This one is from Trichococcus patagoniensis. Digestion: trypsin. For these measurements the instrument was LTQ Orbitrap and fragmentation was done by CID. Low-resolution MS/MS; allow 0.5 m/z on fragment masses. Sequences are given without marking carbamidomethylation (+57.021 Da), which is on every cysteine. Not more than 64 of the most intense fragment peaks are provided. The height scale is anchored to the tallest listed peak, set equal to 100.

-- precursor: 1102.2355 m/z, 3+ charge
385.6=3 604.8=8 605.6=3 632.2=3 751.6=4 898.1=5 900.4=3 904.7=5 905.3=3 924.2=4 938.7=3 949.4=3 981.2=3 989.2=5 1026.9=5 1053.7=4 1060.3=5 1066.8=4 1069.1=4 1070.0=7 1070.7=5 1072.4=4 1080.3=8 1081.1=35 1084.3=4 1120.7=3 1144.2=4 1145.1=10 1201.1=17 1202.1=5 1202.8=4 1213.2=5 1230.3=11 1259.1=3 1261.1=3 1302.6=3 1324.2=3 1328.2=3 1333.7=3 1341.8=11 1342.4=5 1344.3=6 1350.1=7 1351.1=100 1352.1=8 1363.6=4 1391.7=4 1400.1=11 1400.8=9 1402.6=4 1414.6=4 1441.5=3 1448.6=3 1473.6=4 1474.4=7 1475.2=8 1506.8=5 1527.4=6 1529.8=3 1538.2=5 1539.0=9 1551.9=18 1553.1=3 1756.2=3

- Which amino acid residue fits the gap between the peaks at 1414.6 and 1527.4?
  A gap of 112.8 fits leucine or isoleucine (L/I), residue mass 113.1.

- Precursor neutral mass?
  A neutral mass of 3303.685 Da follows from (m/z − 1.00728) × 3.

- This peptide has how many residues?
  Its length is 31 residues.

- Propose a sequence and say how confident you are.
  1. TKEM[+15.9949]VPSDISNDEMIALALGNSVIKEGIEGK: almost certain, 99%

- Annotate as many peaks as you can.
  1230.3 y12 | 1414.6 y14 | 1527.4 y15 | 1144.2 y22++ | 1351.1 y26++ | 1400.1 y27++ | 1473.6 y28++ | 1538.2 y29++ | 604.8 b5 | 981.2 b18++ | 1201.1 y23++ or b11-NH3 | 1341.8 y26-NH3++ or y26-H2O++ | 605.6 b5 isotope